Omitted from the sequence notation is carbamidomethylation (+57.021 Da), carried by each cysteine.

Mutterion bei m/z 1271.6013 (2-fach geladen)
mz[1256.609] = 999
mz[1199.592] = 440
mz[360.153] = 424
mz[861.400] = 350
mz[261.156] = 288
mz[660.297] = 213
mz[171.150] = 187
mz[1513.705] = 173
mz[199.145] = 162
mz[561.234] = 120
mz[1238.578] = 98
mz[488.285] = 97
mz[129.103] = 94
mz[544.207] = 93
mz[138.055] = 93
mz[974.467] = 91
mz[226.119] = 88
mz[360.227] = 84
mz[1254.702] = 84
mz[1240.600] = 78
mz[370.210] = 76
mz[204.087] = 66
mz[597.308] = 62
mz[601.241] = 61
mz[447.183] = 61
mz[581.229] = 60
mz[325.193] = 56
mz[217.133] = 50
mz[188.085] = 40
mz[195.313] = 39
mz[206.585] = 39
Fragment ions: 261.156 = y2; 360.227 = y3; 488.285 = y4; 861.400 = y7; 1199.592 = y10; 1256.609 = y11; 1513.705 = y13; 199.145 = b2; 370.210 = b4; 129.103 = y1-H2O; 597.308 = b6-NH3; 171.150 = a2; 226.119 = int PQ; 561.234 = int PFDSN; 660.297 = int PFDSNV
Hits:
  VVGNPFDSNVEQGPQIDEEQVNK, strong
Elemental formula: C108H168N30O41
Matched intensity: 71%
Bonds covered: 9 of 22
From protein: Aldehyde dehydrogenase, mitochondrial (550687, A0A7M7R7A7)
Species: Apis mellifera
Observed mass: 2541.188 Da
Order not shown by the fragments: G3-N4, P5-V10, E11-Q12, P14-I16, D17-E19, N22-K23

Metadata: The origin of the sample is Apis mellifera. For digestion, trypsin was used. These spectra were measured on Q Exactive.